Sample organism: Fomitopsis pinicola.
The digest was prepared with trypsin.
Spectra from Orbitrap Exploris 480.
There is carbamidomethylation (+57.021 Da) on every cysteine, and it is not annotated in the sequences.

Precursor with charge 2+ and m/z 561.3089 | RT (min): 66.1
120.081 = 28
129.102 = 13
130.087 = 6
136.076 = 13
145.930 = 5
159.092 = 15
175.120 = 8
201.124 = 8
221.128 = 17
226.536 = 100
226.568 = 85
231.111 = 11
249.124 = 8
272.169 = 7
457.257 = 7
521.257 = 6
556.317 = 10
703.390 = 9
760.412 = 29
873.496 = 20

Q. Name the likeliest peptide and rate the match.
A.
1) FTLGFVANPR | almost certain

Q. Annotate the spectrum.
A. y7 at 760.41 | imm F at 120.08 | y8 at 873.50 | a2 at 221.13 | b2-H2O at 231.11 | y5 at 556.32 | y6 at 703.39 | b2 at 249.12 | y1 at 175.12 | y4 at 457.26 | y2 at 272.17

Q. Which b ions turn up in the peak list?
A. b2.

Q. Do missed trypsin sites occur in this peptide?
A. Count: 0.

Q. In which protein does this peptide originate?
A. RNA helicase (FOMPIDRAFT_48557, S8F5C1, Fomitopsis schrenkii), residues 890 to 899.